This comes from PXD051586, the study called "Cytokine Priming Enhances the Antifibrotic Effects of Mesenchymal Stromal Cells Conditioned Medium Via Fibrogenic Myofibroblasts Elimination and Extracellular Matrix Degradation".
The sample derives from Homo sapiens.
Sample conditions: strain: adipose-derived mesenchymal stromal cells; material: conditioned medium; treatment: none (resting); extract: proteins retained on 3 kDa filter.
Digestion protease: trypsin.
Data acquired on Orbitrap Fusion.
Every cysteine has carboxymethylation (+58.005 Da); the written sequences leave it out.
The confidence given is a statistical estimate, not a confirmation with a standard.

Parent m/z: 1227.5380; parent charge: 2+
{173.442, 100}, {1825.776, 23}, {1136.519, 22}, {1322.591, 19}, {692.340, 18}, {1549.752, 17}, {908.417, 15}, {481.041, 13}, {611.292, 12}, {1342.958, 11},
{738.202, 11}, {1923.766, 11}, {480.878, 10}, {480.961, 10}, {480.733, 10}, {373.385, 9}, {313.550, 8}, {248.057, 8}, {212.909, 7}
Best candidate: GQWGTVCDNLWDLTDASVVCR
How sure: very likely
Mods: only the fixed ones
Calculated monoisotopic mass: 2453.0628 Da
Cleavages seen: 6 of 20
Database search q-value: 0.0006
From protein: Galectin-3-binding protein (LGALS3BP, Q08380)
Protein positions: 43-63
Taxon: Homo sapiens
Residues whose order the peaks leave open: G1-V6, C7-D8, N9-L10, D12-L13, T14-D15, A16-R21
Peak labels: 611.292 b6-H2O; 692.340 y6; 908.417 y8; 1136.519 y10; 1322.591 y11; 1549.752 y13; 1825.776 y15